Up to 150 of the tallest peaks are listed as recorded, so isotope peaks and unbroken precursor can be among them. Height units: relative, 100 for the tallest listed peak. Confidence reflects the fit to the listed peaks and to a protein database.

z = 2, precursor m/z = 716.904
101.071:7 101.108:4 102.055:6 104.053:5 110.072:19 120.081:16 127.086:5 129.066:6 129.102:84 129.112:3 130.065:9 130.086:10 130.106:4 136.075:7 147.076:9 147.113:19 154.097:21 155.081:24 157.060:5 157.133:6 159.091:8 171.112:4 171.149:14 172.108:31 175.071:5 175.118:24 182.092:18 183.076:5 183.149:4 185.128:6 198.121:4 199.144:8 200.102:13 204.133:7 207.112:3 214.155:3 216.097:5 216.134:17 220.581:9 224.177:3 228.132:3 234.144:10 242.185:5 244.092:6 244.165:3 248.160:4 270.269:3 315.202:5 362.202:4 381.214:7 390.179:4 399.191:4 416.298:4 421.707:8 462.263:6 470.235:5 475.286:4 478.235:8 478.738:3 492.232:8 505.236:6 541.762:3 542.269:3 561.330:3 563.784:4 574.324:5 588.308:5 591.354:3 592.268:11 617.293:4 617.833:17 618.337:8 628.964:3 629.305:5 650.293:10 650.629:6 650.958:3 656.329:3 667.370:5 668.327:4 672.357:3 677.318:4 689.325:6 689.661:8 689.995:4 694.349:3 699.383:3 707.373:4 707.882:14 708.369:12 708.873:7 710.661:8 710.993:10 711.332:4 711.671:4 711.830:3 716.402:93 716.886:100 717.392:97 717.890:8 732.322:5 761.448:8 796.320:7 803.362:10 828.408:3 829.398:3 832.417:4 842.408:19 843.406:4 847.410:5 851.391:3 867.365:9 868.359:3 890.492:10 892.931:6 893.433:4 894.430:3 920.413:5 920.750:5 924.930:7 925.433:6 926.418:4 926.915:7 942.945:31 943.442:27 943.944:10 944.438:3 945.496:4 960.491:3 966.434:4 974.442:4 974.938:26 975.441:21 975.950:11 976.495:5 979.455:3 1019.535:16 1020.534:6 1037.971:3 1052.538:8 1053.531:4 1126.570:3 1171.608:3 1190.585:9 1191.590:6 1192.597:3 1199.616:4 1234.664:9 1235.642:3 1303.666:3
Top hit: VVSKEESIVSSLR (high)
Formula: C61H109N17O22 | Calculated monoisotopic mass: 1431.7933 Da | Matched intensity: 11% | Cleavages seen: 9 of 12 | Measured neutral mass: 1431.793 Da | Order not fixed by the main ion series: S7-I8, S10-L12
Explained peaks:
m/z 101.108: imm(K)
m/z 102.055: imm(E)
m/z 129.112: imm(R)
m/z 171.149: a2
m/z 175.118: y1
m/z 199.144: b2
m/z 462.263: y4
m/z 561.330: y5
m/z 574.324: y10^2+
m/z 617.833: y11^2+
m/z 618.337: y11^2+ M+1
m/z 667.370: y12^2+
m/z 672.357: b6
m/z 761.448: y7
m/z 890.492: y8
m/z 1019.535: y9
m/z 1020.534: y9 M+1
m/z 1234.664: y11

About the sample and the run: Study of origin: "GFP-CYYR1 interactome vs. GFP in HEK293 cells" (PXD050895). The material is from Homo sapiens. Sample conditions: strain: HEK293; material: cell lysate; extract: GFP-Trap affinity pull-down. Digestion: trypsin. Spectra were recorded on Q Exactive HF-X using HCD fragmentation.